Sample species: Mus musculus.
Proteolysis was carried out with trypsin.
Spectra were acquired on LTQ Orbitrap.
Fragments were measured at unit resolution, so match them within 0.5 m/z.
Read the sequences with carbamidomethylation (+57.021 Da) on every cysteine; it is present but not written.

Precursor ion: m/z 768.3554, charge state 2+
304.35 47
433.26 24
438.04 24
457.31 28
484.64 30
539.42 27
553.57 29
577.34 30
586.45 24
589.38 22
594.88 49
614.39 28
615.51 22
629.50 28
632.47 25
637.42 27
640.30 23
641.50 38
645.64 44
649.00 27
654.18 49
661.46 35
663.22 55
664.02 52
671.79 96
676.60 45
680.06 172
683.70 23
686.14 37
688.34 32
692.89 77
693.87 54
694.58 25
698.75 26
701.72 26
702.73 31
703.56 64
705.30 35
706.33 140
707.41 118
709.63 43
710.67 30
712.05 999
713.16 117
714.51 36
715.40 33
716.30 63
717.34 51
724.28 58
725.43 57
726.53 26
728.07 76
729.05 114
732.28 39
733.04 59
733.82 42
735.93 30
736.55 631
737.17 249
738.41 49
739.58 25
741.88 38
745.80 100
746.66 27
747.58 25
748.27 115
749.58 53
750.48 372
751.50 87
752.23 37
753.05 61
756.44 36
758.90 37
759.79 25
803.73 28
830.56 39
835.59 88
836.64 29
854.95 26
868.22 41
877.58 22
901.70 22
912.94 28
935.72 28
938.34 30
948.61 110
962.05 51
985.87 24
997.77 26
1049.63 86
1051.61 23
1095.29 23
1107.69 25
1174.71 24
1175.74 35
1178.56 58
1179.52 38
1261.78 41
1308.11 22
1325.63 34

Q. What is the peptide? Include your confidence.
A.
  IPM(+15.99)ETLESWEER | 0.99

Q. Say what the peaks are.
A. 304.35 = y2, 433.26 = y3, 706.33 = y5, 712.05 = y11 2+, 830.56 = b7, 835.59 = y6, 836.64 = y6 isotope, 948.61 = y7, 1049.63 = y8, 1178.56 = y9, 1179.52 = y9 isotope, 1325.63 = y10

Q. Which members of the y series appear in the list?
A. y2, y3, y5, y6, y7, y8, y9, y10 and y11.

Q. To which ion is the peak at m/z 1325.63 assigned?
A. Ion y10 is the peak at m/z 1325.63: the last 10 residues (METLESWEER), charge 1+.